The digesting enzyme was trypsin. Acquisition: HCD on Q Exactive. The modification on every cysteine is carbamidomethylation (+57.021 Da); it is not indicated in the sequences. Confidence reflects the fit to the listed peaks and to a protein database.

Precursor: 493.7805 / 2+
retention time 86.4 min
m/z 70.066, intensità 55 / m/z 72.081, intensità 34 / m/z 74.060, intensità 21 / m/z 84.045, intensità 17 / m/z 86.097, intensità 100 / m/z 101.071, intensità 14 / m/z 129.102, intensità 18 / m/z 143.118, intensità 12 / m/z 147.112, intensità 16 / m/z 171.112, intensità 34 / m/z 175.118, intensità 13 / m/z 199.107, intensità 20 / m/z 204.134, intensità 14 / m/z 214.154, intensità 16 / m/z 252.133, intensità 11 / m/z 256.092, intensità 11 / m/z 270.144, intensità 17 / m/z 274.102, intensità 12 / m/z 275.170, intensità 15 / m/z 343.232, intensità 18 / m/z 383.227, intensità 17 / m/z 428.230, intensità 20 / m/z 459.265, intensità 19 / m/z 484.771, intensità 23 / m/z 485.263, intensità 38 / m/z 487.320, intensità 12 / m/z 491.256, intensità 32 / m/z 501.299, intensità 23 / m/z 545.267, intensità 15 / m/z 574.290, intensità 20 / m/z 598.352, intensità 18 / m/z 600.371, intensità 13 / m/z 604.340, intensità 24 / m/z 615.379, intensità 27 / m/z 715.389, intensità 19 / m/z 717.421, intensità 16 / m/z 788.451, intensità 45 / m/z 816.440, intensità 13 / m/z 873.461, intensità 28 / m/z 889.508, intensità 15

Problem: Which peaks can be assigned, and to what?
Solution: 175.118 = y1 | 491.256 = y5 | 604.340 = y6 | 717.421 = y7 | 889.508 = y9 | 199.107 = b2 | 270.144 = b3 | 383.227 = b4 | 252.133 = b3-H2O | 171.112 = a2 | 70.066 = imm. P | 74.060 = imm. T | 86.097 = imm. L/I

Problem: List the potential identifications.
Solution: PTALITGASR
Match probability: 90%
Other candidates: none
Looks chimeric with: GDTVQVIAGK [z=2] - 147.112 = y1 | 204.134 = y2 | 274.102 = b3 | 275.170 = y3 | 487.320 = y5 | 615.379 = y6